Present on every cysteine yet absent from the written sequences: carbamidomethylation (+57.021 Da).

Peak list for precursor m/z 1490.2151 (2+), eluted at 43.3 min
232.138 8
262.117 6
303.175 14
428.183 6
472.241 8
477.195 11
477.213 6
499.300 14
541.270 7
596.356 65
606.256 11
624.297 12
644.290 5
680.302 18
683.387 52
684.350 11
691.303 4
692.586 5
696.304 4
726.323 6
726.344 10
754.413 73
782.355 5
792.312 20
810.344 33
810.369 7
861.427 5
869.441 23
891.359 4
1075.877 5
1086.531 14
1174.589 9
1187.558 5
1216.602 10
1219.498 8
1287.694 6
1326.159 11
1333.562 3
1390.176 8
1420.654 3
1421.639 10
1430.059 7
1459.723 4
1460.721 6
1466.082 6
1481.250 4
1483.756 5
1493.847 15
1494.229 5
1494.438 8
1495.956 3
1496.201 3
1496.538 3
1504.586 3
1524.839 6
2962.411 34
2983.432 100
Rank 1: AEEFAFNPSQDLATGNLTGFN[Deamidated]ASPPVAGR
Reliability: strong, 90%
Also possible: n/a
Mods: deamidation on N21
Theoretical neutral mass: 2978.4046 Da
Explained intensity: 44%
Bonds covered: 13 of 28
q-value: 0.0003
Protein: TonB-dependent receptor (CCNA_02910, A0A0H3CBS1)
Position in protein: 555-583
Protein's organism: Caulobacter vibrioides
Residues the ladder does not order: A1-E2, E3-F4, F6-A13, T14-N16, T18-F20, P25-V26, G28-R29
Peak annotations:
- 754.413: y8
- 596.356: y6
- 683.387: y7
- 869.441: y9
- 792.312: b7-17
- 303.175: y3
- 499.300: y5
- 477.195: b4
- 1216.602: y24^2
- 1174.589: y12
- 232.138: y2
- 1219.498: b11-17
- 1390.176: y27^2
- 262.117: int. FN
- 1287.694: y13
- 1420.654: b13

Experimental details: Organism of origin: Caulobacter vibrioides NA1000. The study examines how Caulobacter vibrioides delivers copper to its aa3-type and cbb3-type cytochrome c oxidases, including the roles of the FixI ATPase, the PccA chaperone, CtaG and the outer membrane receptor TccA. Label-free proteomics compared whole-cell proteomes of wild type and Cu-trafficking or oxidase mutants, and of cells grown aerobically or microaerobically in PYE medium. Recorded for this sample: strain: NA1000; material: whole cells. Peptides were generated by digestion with trypsin. Recorded on timsTOF Pro.